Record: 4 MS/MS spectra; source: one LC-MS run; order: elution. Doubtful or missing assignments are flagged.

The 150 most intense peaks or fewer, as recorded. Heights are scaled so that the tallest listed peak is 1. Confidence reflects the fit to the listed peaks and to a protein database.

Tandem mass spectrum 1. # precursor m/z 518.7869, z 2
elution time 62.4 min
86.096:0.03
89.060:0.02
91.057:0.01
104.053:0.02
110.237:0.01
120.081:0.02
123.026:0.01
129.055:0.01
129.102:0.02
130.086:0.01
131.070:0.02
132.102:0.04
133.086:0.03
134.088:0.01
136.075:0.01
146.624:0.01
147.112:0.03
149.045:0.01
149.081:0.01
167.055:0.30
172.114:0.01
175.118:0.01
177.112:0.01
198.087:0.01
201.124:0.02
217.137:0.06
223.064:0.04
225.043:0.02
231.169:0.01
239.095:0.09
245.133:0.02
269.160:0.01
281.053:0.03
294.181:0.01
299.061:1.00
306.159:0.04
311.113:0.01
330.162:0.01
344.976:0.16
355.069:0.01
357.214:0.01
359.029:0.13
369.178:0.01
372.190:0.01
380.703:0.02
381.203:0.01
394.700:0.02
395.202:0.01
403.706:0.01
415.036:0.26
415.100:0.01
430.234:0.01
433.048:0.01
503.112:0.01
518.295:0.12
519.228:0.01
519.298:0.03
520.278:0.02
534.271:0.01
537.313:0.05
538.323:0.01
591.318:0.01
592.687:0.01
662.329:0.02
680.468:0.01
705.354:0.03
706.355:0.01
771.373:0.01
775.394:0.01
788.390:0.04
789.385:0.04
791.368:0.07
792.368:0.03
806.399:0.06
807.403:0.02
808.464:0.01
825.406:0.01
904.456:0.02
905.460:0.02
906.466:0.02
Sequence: KDLYANTVL, probability 65%
Assigned peaks:
imm(L/I): 86.10
y1: 132.10
imm(Y): 136.08
y2: 231.17
b3: 357.21
b7-H2O^2: 394.70
b7-H2O^2 13C: 395.20
b7^2: 403.71
b5: 591.32
b6: 705.35
b6 13C: 706.36
b7-H2O: 788.39
b7: 806.40
b7 13C: 807.40
b8: 905.46
b8 13C: 906.47

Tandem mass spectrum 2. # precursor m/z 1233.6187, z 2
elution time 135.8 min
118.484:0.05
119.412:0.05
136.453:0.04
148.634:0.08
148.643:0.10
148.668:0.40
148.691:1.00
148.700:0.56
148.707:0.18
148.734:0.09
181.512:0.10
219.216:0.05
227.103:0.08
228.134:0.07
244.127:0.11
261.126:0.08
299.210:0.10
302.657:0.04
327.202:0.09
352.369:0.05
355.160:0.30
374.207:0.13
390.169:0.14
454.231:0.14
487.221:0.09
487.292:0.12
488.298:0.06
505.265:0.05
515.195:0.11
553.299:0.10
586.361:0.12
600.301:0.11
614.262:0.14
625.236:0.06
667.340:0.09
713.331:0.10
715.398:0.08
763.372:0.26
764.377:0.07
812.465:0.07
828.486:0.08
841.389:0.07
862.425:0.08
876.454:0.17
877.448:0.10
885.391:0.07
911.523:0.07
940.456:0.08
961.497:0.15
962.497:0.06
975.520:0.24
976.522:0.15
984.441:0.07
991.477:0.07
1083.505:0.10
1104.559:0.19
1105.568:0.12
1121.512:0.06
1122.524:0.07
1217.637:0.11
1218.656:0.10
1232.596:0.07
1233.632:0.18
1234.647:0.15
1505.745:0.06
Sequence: LM[Oxidation]EPIYLVEIQC[Carbamidomethyl]PEQVVGGIY, probability 99%
Explained intensity: 43%
Source protein: Elongation factor 2 (EEF2, P13639)
Taxon: Homo sapiens
Assigned peaks:
GGI internal: 228.13
b2: 261.13
QVV internal: 327.20
PEQ internal: 355.16
PIY internal: 374.21
b3: 390.17
PEQV internal: 454.23
b4: 487.22
PIYL internal: 487.29
PIYL internal 13C: 488.30
YLVE internal: 505.27
QC[Carbamidomethyl]PE internal: 515.20
PEQVV internal: 553.30
PIYLV internal: 586.36
b5: 600.30
PIYLVE internal: 715.40
b6: 763.37
b6 13C: 764.38
b7: 876.45
b8-CH4SO: 911.52
y9: 961.50
y9 13C: 962.50
b8: 975.52
b8 13C: 976.52
b9: 1104.56
b9 13C: 1105.57
y10: 1121.51
y10 13C: 1122.52
b10: 1217.64
b12: 1505.75

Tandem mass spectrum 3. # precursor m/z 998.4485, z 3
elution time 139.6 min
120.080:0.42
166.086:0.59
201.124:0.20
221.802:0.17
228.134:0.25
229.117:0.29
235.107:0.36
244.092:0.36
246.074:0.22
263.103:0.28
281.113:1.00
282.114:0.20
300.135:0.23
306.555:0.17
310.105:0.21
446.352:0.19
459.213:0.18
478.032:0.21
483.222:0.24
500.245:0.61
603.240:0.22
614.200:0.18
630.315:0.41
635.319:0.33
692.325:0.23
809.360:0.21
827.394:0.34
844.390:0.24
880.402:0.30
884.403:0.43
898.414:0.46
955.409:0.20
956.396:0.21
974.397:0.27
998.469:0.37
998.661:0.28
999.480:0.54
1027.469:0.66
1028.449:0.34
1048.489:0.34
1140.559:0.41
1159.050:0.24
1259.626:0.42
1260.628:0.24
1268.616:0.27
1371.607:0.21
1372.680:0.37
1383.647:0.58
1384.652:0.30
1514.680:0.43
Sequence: SLGQNPTEAELQDMINEVDADGNGTIDF, probability 90%
Explained intensity: 53%
Source protein: Calmodulin-1 (CALM1, P0DP23)
Taxon: Homo sapiens
Assigned peaks:
imm(F): 120.08
y1: 166.09
b2: 201.12
IN internal: 228.13
EV internal: 229.12
QD internal: 244.09
y2-H2O: 263.10
y2: 281.11
y2 13C: 282.11
b5-NH3: 483.22
b5: 500.25
b8: 827.39
b9-H2O: 880.40
b9: 898.41
a10: 999.48
b10: 1027.47
b11: 1140.56
b12: 1268.62
b13: 1383.65
b13 13C: 1384.65
b14: 1514.68

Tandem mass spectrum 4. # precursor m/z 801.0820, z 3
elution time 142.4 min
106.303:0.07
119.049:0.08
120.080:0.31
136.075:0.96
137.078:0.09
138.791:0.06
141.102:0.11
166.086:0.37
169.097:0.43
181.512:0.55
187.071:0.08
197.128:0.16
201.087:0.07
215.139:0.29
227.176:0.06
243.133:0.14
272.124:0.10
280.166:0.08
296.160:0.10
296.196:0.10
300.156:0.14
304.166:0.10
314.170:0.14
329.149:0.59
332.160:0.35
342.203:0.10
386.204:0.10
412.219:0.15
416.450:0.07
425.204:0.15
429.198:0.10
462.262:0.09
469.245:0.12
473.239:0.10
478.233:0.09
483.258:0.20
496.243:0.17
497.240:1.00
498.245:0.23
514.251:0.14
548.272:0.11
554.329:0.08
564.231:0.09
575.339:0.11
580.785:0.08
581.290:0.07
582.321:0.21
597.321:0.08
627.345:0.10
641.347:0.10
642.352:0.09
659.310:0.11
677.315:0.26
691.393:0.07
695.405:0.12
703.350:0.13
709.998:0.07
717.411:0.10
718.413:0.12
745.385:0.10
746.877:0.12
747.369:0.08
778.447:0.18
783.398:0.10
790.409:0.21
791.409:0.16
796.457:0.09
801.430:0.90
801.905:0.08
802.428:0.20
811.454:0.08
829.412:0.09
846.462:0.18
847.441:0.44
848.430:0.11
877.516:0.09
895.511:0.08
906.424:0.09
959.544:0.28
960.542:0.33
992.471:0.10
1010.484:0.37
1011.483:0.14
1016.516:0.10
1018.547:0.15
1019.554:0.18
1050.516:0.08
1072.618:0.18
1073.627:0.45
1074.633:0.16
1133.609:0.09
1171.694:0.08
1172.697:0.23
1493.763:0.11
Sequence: EIAEAYLGYPVTNAVITVPAYF, probability 90%
Explained intensity: 43%
Source protein: Heat shock 70 kDa protein 1A (HSPA1A, P0DMV8)
Taxon: Homo sapiens
Assigned peaks:
imm(F): 120.08
imm(Y): 136.08
imm(Y) 13C: 137.08
y1: 166.09
a2: 215.14
b2: 243.13
AEA internal: 272.12
b3-H2O: 296.16
b3: 314.17
y2: 329.15
PAY internal: 332.16
VTNA internal: 386.20
PVTN internal: 412.22
b4-H2O: 425.20
PVTNA internal: 483.26
b5-H2O: 496.24
y4: 497.24
y4 13C: 498.25
b5: 514.25
PVTNAV internal: 582.32
b6-H2O: 659.31
b6: 677.32
b7: 790.41
b7 13C: 791.41
b8-H2O: 829.41
b9-H2O: 992.47
b9: 1010.48
b9 13C: 1011.48

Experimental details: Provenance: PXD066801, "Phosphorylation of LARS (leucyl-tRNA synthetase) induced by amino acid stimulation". Material from Homo sapiens was analysed. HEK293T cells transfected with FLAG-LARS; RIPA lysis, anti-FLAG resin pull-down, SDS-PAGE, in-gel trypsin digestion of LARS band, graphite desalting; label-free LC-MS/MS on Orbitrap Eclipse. Conditions of this sample: strain: HEK293T; material: cells; genotype: overexpression of FLAG-tagged LARS; extract: anti-FLAG affinity purification, in-gel digest of LARS band. Proteins were cut into peptides with trypsin. Data were collected on Orbitrap Eclipse.